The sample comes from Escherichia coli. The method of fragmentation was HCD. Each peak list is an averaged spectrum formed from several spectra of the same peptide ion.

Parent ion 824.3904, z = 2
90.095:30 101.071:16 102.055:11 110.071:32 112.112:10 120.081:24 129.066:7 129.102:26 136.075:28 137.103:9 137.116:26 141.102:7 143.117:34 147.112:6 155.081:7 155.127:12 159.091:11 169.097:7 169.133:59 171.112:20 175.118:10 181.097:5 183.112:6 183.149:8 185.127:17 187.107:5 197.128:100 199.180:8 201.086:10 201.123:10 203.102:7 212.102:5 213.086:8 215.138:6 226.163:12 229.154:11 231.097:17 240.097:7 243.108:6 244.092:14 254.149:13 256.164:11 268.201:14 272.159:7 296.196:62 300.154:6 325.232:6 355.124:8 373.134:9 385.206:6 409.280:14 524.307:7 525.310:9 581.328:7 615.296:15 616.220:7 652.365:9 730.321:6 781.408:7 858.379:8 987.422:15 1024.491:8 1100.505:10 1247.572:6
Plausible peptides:
1. GITEFIEQDTEEAR(+10.01): 0.99
Modifications: a heavy SILAC label on R14; Elemental formula: C63[13C]6H108N14[15N]4O28; Share of listed intensity explained: 26%; Bond coverage: 11 of 13; From protein: Methionine synthase (metH, P13009); Position in protein: 670-683
Ions assigned: y1 at 185.127 | y2 at 256.164 | y3 at 385.206 | y5 at 615.296 | y6 at 730.321 | y7 at 858.379 | y8 at 987.422 | y9 at 1100.505 | y10 at 1247.572 | b2 at 171.112 | b3 at 272.159 | b3-H2O at 254.149 | a2 at 143.117 | int EQD-H2O at 355.124 | int EQD at 373.134 | imm. Q at 101.071 | imm. E at 102.055 | imm. F at 120.081